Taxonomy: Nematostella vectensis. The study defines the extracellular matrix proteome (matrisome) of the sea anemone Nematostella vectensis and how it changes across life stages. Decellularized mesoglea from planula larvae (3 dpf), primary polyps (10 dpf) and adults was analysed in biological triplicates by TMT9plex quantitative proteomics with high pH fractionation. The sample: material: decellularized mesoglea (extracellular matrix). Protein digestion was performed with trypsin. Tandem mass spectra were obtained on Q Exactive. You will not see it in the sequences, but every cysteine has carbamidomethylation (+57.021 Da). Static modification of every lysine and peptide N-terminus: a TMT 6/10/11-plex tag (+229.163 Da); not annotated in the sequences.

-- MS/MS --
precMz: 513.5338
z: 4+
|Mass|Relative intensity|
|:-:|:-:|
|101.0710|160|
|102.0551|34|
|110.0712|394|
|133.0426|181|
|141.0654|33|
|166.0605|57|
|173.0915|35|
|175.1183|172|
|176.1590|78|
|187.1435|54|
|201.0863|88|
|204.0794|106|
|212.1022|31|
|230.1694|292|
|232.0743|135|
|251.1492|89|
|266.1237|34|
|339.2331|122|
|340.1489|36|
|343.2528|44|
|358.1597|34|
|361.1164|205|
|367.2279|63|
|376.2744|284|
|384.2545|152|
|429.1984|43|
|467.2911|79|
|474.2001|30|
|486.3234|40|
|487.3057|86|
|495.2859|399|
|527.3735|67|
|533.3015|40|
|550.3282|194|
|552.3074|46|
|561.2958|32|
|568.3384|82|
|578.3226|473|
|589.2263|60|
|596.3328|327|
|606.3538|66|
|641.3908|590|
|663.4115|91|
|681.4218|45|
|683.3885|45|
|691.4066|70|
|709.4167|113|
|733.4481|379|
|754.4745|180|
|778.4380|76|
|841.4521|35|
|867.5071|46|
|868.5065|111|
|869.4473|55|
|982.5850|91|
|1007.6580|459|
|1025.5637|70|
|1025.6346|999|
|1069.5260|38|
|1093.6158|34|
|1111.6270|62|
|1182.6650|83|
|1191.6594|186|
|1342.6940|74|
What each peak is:
  101.0710 imm(Q)
  102.0551 imm(E)
  110.0712 imm(H)
  133.0426 imm(C(cam))
  173.0915 int(AE-CO)
  201.0863 int(AE)
  204.0794 int(CA-CO)
  230.1694 tag ion
  232.0743 int(CA)
  251.1492 int(IH)
  266.1237 int(HQ)
  339.2331 a1
  340.1489 int(EID-H2O)
  358.1597 int(EID)
  361.1164 int(CAE)
  367.2279 b1
  376.2744 y1
  429.1984 int(AEID)
  467.2911 a2
  474.2001 int(LCAE)
  486.3234 y2-H2O
  487.3057 y2-NH3
  495.2859 b2
  568.3384 a3
  578.3226 b3-H2O
  596.3328 b3
  641.3908 y3
  681.4218 a4
  691.4066 b4-H2O
  709.4167 b4
  754.4745 y4
  841.4521 a5
  869.4473 b5
  982.5850 y6
  1069.5260 b7
  1093.6158 y7-H2O
  1111.6270 y7
  1182.6650 y8
  1342.6940 y9
Shortlist:
- HQTLCAEIDIHQK, probability 99%
Theoretical neutral mass: 2050.1035 Da; Mass error: +1.2 ppm; Share of listed intensity explained: 60%; Bonds covered: 10 of 12; Residues the ladder does not order: I8-D9, H11-Q12